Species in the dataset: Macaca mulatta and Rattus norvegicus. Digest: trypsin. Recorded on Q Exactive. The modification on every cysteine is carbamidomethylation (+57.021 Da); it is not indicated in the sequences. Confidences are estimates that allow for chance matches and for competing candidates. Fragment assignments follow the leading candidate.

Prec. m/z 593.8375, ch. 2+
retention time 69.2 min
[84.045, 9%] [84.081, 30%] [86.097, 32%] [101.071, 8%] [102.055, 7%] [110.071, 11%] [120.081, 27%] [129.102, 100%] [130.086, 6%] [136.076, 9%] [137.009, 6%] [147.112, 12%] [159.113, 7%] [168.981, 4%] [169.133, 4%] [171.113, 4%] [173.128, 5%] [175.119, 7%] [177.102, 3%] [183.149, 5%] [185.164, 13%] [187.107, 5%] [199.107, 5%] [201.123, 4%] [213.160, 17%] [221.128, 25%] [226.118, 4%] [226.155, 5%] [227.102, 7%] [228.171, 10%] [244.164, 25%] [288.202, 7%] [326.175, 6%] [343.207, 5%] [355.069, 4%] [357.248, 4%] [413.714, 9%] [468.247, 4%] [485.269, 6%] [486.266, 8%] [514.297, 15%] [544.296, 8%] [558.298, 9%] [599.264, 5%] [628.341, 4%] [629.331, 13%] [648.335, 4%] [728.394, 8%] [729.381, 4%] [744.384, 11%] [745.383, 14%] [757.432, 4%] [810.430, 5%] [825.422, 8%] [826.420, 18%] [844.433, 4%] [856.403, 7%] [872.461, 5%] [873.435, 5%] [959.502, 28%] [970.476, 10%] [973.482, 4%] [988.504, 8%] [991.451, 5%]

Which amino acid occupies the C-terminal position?
Lysine (K).

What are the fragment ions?
imm. K-NH3 (84.081), imm. L/I (86.097), y1-H2O+ (129.102), y1-NH3+ (130.086), y1+ (147.112), y2-H2O+ (226.155), b2+ (228.171), y2+ (244.164), y3+ (357.248), y10++ (544.296), y7+ (757.432), y8+ (872.461), y9+ (959.502)

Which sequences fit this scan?
VKSDVDVSLPK
How sure: good
Probable second peptide in the scan: VLFPGNAPQNK [z=2] - b2+ (213.160), y4+ (486.266), b5+ (514.297), b6+ (628.341), y8+ (825.422)